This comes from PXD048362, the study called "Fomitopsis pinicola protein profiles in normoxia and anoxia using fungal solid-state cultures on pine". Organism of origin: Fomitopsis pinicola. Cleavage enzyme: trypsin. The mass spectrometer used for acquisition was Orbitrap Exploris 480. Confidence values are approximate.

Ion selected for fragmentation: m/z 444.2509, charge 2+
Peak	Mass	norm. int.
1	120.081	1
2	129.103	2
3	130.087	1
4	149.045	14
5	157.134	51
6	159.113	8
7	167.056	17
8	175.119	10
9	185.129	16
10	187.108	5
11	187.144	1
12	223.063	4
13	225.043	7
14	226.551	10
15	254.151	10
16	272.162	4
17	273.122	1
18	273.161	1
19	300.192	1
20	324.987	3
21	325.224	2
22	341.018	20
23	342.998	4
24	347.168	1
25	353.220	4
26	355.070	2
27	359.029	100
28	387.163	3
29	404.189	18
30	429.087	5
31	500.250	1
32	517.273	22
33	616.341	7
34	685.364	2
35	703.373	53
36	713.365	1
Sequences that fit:
* AISVLGGDR (0.99)
PTMs: none; Chemical formula: C37H66N12O13; Calculated mass: 886.4872 Da; Precursor error: +0.0 ppm; Bond coverage: 6 of 8; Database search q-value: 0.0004; Stretches of unproven order: A1-I2, G7-D8
Peak identities: a2 157.134; int. SV-CO 159.113; y1 175.119; b2 185.129; int. SV 187.108; b3-H2O 254.151; b3 272.162; y2-NH3 273.122; int. ISV 300.192; y3 347.168; b4-H2O 353.220; y4-NH3 387.163; y4 404.189; y5-NH3 500.250; y5 517.273; y6 616.341; y7-H2O 685.364; y7 703.373